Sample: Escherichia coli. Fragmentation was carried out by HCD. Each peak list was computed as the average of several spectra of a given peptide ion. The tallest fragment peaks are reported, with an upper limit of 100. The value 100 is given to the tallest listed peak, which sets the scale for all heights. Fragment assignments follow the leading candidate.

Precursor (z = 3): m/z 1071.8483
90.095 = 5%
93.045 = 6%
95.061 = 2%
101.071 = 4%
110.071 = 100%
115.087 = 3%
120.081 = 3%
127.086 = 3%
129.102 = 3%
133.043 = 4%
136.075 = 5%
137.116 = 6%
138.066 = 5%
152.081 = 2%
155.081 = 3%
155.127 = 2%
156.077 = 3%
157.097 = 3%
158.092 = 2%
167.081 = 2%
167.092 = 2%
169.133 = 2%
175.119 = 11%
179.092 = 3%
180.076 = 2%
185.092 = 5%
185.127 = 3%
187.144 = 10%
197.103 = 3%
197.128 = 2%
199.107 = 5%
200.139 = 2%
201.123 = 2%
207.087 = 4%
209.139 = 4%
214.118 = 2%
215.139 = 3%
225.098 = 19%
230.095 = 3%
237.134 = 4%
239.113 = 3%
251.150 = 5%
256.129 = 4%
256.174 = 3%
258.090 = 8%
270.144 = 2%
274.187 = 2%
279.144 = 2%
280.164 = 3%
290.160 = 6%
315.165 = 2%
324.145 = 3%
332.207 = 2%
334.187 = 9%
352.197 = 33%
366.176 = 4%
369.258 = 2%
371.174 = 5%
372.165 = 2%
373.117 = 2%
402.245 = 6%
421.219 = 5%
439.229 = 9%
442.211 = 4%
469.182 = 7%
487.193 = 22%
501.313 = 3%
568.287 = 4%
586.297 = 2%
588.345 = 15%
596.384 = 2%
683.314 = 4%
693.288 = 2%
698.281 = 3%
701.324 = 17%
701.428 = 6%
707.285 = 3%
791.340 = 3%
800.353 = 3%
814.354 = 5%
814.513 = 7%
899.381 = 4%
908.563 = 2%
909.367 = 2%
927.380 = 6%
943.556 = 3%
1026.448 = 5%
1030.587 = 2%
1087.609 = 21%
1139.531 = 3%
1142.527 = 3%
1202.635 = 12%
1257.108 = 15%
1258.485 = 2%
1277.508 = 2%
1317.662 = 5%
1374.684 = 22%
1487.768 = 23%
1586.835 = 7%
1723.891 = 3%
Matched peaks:
- y1 +R, 175.119
- y2 +V, 274.187
- y3 +Q, 402.245
- y4 +V, 501.313
- y5 +S, 588.345
- y6 +I, 701.428
- y7 +L, 814.513
- y8 +E, 943.556
- y9 +S, 1030.587
- y10 +G, 1087.609
- y11 +D, 1202.635
- y12 +D, 1317.662
- y13 +G, 1374.684
- y14 +L, 1487.768
- y15 +V, 1586.835
- y16 +H, 1723.891
- y23(2+), 1257.108
- b2 +TL, 215.139
- b3 +H, 352.197
- b4 +S, 439.229
- b5 +F, 586.297
- b6 +D, 701.324
- b10, 1142.527
- b14(2+), 814.354
- y1-17, 158.092
- y2-18, 256.174
- b2-18, 197.128
- b3-18, 334.187
- b4-18, 421.219
- b5-18, 568.287
- b6-18, 683.314
- a2, 187.144
- LA internal, 185.127
- HS-28 internal, 197.103
- IS internal, 201.123
- HS-18 internal, 207.087
- HV-28 internal, 209.139
- HS internal, 225.098
- PC[Carbamidomethyl]-28 internal, 230.095
- HV internal, 237.134
- TH internal, 239.113
- LH internal, 251.150
- PC[Carbamidomethyl] internal, 258.090
- SVQ internal, 315.165
- PC[Carbamidomethyl]L internal, 371.174
- HSF internal, 372.165
- DPC[Carbamidomethyl] internal, 373.117
- PC[Carbamidomethyl]LA internal, 442.211
- HSFD internal, 487.193
- immonium Q, 101.071
- immonium H, 110.071
- immonium F, 120.081
- immonium C(cam), 133.043
Leading candidate: TLHSFDPC[Carbamidomethyl]LAC[Carbamidomethyl]STHVLGDDGSELISVQVR
Conf.: very high, 99%
Modifications: carbamidomethylation on C8 and carbamidomethylation on C11
Calculated mass: 3212.5230 Da
Explained intensity: 76%
Backbone bonds with an ion: 22 of 28
Taxon: Escherichia coli
Residues whose order the peaks leave open: T1-L2, P7-A10, C11-T13